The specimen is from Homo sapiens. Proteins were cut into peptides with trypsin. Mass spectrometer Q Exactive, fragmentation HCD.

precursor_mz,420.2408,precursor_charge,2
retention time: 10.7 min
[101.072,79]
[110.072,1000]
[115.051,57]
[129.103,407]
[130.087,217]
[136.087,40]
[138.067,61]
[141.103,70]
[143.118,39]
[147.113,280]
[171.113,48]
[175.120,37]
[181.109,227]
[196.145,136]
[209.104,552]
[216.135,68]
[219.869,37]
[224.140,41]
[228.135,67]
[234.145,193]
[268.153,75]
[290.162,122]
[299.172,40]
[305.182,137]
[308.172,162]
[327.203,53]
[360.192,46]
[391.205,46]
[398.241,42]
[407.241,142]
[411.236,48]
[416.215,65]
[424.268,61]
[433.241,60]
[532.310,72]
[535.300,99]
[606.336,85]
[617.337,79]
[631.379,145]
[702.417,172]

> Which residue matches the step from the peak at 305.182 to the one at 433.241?
That is a gap of 128.059, so it matches glutamine (Q) (residue mass 128.059).

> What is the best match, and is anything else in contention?
* HAVVQASK, 99%

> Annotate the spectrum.
101.072 [immonium Q], 110.072 [immonium H], 129.103 [y_1-H2O], 130.087 [y_1-NH3], 143.118 [internal AV-CO], 147.113 [y_1], 171.113 [internal AV], 181.109 [a_2], 209.104 [b_2], 216.135 [y_2-H2O], 228.135 [internal VQ], 234.145 [y_2], 268.153 [b_5(2+)], 290.162 [b_3-H2O], 299.172 [internal VQA], 305.182 [y_3], 308.172 [b_3], 327.203 [internal VVQ], 398.241 [internal AVVQ], 407.241 [b_4], 411.236 [p-H2O(2+)], 416.215 [y_4-NH3], 433.241 [y_4], 532.310 [y_5], 535.300 [b_5], 606.336 [b_6], 631.379 [y_6], 702.417 [y_7]

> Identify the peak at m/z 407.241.
The annotation at m/z 407.241 is b_4, which stands for the first 4 residues (HAVV), charge 1+.